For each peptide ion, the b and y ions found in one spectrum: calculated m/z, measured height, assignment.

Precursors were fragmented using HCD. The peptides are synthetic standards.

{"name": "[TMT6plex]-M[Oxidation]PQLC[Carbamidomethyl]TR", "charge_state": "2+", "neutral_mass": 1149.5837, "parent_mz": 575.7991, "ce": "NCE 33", "peakList": [[175.1190, 28, "y1"], [276.1666, 6, "y2"], [377.2056, 61, "b1"], [387.7000, 5, "y6++"], [436.1973, 5, "y3"], [549.2814, 5, "y4"], [602.3170, 11, "b3"], [715.4010, 15, "b4"], [774.3927, 100, "y6"], [875.4316, 7, "b5"], [976.4794, 5, "b6"]]}

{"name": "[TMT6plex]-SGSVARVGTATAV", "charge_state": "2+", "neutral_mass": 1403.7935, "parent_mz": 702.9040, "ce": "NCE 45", "peakList": [[118.0863, 17, "y1"], [189.1234, 30, "y2"], [290.1711, 5, "y3"], [317.2022, 30, "b1"], [374.2237, 17, "b2"], [394.2348, 27, "b6++"], [443.7690, 1, "b7++"], [461.2557, 60, "b3"], [462.2558, 8, "y5"], [472.2798, 5, "b8++"], [472.7798, 1, "y10++"], [519.2773, 2, "y6"], [522.8036, 8, "b9++"], [558.3221, 8, "b10++"], [560.3242, 100, "b4"], [608.8460, 10, "b11++"], [618.3457, 7, "y7"], [631.3613, 53, "b5"], [644.3646, 7, "b12++"], [774.4468, 3, "y8"], [787.4623, 2, "b6"], [845.4839, 9, "y9"], [944.5524, 5, "y10"], [1031.5844, 6, "y11"], [1044.6000, 4, "b9"], [1088.6058, 10, "y12"], [1216.6847, 1, "b11"]]}

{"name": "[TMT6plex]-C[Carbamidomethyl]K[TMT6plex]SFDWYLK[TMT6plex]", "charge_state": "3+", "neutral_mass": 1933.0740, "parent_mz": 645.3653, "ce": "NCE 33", "peakList": [[374.2330, 2, "b2++"], [376.2757, 17, "y1"], [390.2009, 3, "b1"], [417.7490, 3, "b3++"], [489.3598, 15, "y2"], [491.2832, 8, "b4++"], [548.7967, 100, "b5++"], [641.8364, 16, "b6++"], [652.4232, 11, "y3"], [723.3680, 13, "b7++"], [772.9475, 3, "y8++"], [779.9100, 5, "b8++"], [838.5024, 29, "y4"], [953.5294, 3, "y5"], [1096.5862, 2, "b5"]]}

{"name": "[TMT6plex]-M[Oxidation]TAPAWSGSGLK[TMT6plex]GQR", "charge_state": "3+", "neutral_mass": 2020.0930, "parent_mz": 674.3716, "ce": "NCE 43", "peakList": [[175.1190, 100, "y1"], [303.1775, 10, "y2"], [359.2321, 5, "y4++"], [377.2056, 22, "b1"], [415.7741, 7, "y5++"], [444.2849, 17, "y6++"], [478.2533, 32, "b2"], [487.8009, 5, "y7++"], [516.3116, 19, "y8++"], [549.2904, 42, "b3"], [559.8276, 20, "y9++"], [652.8672, 34, "y10++"], [688.3858, 19, "y11++"], [717.3802, 20, "b5"], [736.9122, 100, "y12++"], [772.4308, 61, "y13++"], [822.9546, 15, "y14++"], [830.5410, 7, "y5"], [887.5624, 10, "y6"], [974.5944, 14, "y7"], [1031.6160, 34, "y8"], [1118.6479, 51, "y9"], [1304.7273, 15, "y10"], [1375.7644, 12, "y11"], [1472.8171, 20, "y12"]]}

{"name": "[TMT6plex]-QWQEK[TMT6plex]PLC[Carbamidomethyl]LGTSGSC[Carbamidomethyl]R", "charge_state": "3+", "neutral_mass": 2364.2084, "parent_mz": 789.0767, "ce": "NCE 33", "peakList": [[175.1190, 21, "y1"], [335.1496, 3, "y2"], [358.2288, 43, "b1"], [479.2031, 5, "y4"], [544.3081, 13, "b2"], [566.2351, 7, "y5"], [579.8372, 100, "b5++"], [604.2816, 3, "y11++"], [628.3636, 6, "b6++"], [667.2828, 7, "y6"], [672.3667, 11, "b3"], [684.9056, 27, "b7++"], [724.3043, 27, "y7"], [764.9210, 29, "b8++"], [782.9105, 43, "y12++"], [801.4092, 25, "b4"], [821.4630, 18, "b9++"], [837.3883, 16, "y8"], [847.4318, 11, "y13++"], [849.9737, 12, "b10++"], [900.4976, 6, "b11++"], [911.4611, 16, "y14++"], [944.0135, 3, "b12++"], [972.5243, 4, "b13++"], [997.4190, 17, "y9"], [1004.5007, 29, "y15++"], [1016.0403, 4, "b14++"], [1096.0557, 13, "b15++"], [1110.5031, 4, "y10"], [1158.6671, 4, "b5"], [1207.5558, 34, "y11"]]}

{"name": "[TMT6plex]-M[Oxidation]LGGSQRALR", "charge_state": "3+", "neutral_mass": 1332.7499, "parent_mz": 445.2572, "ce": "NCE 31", "peakList": [[175.1190, 100, "y1"], [258.1743, 3, "y4++"], [288.2030, 13, "y2"], [322.2036, 9, "y5++"], [359.2401, 40, "y3"], [365.7196, 4, "y6++"], [377.2056, 34, "b1"], [394.2303, 8, "y7++"], [422.7410, 39, "y8++"], [479.2831, 58, "y9++"], [488.2658, 13, "b7++"], [490.2897, 12, "b2"], [523.7844, 15, "b8++"], [547.3112, 16, "b3"], [580.3264, 29, "b9++"], [604.3326, 19, "b4"], [691.3646, 8, "b5"], [844.4748, 4, "y8"]]}

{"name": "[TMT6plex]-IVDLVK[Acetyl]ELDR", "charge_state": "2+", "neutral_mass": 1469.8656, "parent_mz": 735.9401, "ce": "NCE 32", "peakList": [[175.1190, 100, "y1"], [290.1459, 4, "y2"], [343.2543, 55, "b1"], [403.2299, 20, "y3"], [442.3227, 21, "b2"], [470.3075, 8, "b6++"], [532.2725, 5, "y4"], [534.8287, 3, "b7++"], [557.3496, 67, "b3"], [670.4337, 16, "b4"], [702.3781, 8, "y5"], [769.5021, 25, "b5"], [801.4465, 6, "y6"], [914.5306, 35, "y7"], [939.6076, 9, "b6"], [1029.5575, 14, "y8"], [1068.6503, 12, "b7"], [1128.6259, 28, "y9"], [1181.7343, 3, "b8"], [1296.7612, 16, "b9"]]}

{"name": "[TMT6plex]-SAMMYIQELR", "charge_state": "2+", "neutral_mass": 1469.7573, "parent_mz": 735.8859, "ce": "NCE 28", "peakList": [[175.1190, 37, "y1"], [288.2030, 100, "y2"], [317.2022, 16, "b1"], [388.2393, 22, "b2"], [519.2798, 10, "b3"], [650.3203, 23, "b4"], [813.3837, 41, "b5"], [926.4677, 36, "b6"], [952.4921, 12, "y7"], [1054.5262, 21, "b7"], [1083.5326, 14, "y8"], [1154.5697, 21, "y9"], [1183.5688, 56, "b8"], [1296.6530, 18, "b9"]]}